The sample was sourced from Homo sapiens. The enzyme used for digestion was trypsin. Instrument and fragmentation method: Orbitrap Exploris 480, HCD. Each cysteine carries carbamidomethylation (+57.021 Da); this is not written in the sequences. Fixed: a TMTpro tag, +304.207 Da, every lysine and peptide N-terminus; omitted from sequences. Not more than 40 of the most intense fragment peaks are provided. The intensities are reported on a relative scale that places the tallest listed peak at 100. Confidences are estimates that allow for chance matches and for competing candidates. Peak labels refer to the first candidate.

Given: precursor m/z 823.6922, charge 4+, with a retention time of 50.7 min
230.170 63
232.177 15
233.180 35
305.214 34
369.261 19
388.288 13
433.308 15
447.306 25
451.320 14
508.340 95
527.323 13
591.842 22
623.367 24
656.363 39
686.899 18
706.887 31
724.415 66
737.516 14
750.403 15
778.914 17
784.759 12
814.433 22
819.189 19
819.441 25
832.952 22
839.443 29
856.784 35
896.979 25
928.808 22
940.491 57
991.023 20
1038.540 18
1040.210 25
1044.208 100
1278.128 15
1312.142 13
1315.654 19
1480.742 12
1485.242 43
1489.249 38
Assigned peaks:
y1 451.320
y2 508.340
y3 623.367
y4 724.415
y5 839.443
y6 940.491
y7++ 686.899
y9++ 832.952
y11++ 896.979
y13++ 991.023
y18++ 1278.128
b1 737.516
b1++ 369.261
b3++ 447.306
b4++ 527.323
b5++ 591.842
b6++ 656.363
b7++ 706.887
b8++ 750.403
b9++ 778.914
b10++ 814.433
b13+++ 784.759
b15+++ 856.784
b17+++ 928.808
y1-H2O 433.308
parent-H2O++++ 819.189
parent-NH3++++ 819.441
tag ion 305.214
Suggested sequence: KGVCEETSGAYEKTDTDGK
Estimated probability: 99%
Also possible: none found
Molecular formula: C116[13C]28H235N27[15N]8O48S
Explained intensity: 66%
Bond coverage: 16 of 18
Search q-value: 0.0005
Protein match: Protein AMBP (AMBP, P02760)
Location: 88-106
Organism: Homo sapiens
Observed mass: 3290.740 Da
Residues the ladder does not order: G2-V3, Y11-E12